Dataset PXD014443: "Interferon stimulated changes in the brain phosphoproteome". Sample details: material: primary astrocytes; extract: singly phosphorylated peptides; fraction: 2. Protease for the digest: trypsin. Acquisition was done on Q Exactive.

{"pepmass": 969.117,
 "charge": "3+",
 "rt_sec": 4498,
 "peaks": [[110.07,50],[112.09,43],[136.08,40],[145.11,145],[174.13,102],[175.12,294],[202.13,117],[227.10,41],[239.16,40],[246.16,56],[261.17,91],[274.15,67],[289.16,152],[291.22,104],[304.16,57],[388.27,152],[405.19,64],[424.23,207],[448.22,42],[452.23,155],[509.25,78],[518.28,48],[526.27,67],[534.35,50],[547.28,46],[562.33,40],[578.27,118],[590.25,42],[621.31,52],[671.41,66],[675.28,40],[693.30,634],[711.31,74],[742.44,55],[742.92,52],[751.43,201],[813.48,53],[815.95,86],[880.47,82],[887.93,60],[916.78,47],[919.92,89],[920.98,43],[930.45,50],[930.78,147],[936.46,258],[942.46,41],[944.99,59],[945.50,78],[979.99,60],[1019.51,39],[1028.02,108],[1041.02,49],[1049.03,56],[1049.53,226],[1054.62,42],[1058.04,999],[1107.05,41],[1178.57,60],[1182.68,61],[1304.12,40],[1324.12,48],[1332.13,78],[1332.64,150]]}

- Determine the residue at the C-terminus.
  R = arginine.

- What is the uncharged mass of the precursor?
  2904.329 Da, found by subtracting 1.00728 from the m/z and multiplying the difference by 3.

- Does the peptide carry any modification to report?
  Yes. On the peptide: an iTRAQ 4-plex tag on the N-terminus, phosphorylation on S5 and an iTRAQ 4-plex tag on K21.

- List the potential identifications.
  1. [iTRAQ4plex]-GSYGS[Phospho]DPEEEEYRQQLAAHSK[iTRAQ4plex]R (firm, 99%)

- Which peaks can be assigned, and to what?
  * 1058.04 = y16²⁺
* 693.30 = b6-H3PO4
* 175.12 = y1
* 936.46 = parent-H3PO4³⁺
* 1049.53 = y16-NH3²⁺
* 424.23 = a3
* 751.43 = y11²⁺
* 452.23 = b3
* 289.16 = b2
* 145.11 = intact tag
* 578.27 = b5-H3PO4
* 202.13 = b1
* 174.13 = a1
* 261.17 = a2
* 815.95 = y12²⁺
* 880.47 = y13²⁺
* 509.25 = b4
* 945.50 = y14²⁺+i
* 671.41 = y4
* 1182.68 = y9
* 1178.57 = y19-H3PO4²⁺
* 944.99 = y14²⁺
* 1049.03 = y16-H2O²⁺
* 742.44 = y5
* 813.48 = y6
* 742.92 = y11-NH3²⁺
* 110.07 = Imm-H
* 534.35 = y3
* 112.09 = Imm-R-NH3
* 1054.62 = y8
* 1107.05 = y17-NH3²⁺
* 227.10 = int PE
* 136.08 = Imm-Y

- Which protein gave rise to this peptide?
  Tight junction protein 2 (Tjp2, Q9Z0U1), residues 1132 to 1153.

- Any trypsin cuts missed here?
  2: after R13 and K21.

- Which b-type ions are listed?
  b1, b2, b3 and b4.

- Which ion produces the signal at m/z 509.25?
  The peak at m/z 509.25 belongs to b4, i.e. the first 4 residues (GSYG), charge 1+.